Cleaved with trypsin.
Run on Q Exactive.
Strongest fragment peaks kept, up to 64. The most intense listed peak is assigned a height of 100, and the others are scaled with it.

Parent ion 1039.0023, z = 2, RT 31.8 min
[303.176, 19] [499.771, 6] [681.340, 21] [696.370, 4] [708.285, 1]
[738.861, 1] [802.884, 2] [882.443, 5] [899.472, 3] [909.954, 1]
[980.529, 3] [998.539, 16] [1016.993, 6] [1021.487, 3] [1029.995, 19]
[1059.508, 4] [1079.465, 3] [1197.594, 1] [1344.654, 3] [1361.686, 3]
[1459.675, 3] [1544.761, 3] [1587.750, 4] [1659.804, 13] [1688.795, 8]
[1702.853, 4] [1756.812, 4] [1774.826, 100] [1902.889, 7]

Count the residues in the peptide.
Residues: 19.

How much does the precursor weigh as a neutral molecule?
Using (m/z − 1.00728) × 2, the mass is 2075.990 Da.

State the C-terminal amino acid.
That is arginine (R).

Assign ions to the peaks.
303.18 → y2 +QR
899.47 → y7
998.54 → y8 +V
1361.69 → y11 +FTD
681.34 → y11 2+
738.86 → y12 2+ +D
802.88 → y14 2+ +GA
909.95 → y16 2+ +IT
1079.47 → b11
1544.76 → b15
1659.80 → b16 +D
1774.83 → b17 +D
1902.89 → b18 +Q
882.44 → y7-NH3
980.53 → y8-H2O
1197.59 → y10-NH3
1344.65 → y11-NH3
1459.68 → y12-NH3
1587.75 → y14-NH3
1688.80 → y15-NH3
1756.81 → b17-H2O
1030.00 → precursor-H2O 2+

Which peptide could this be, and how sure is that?
* GSNITGADFTDVPLRDDQR (confidence 99%)

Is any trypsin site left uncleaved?
The count is 1, after R15.

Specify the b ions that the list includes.
b11, b15, b16, b17 and b18.

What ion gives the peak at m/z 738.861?
The signal at m/z 738.861 is annotated y12 2+: the last 12 residues (DFTDVPLRDDQR), charge 2+.

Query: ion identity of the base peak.
The ion at m/z 1774.826 is b17, corresponding to the first 17 residues (GSNITGADFTDVPLRDD), charge 1+.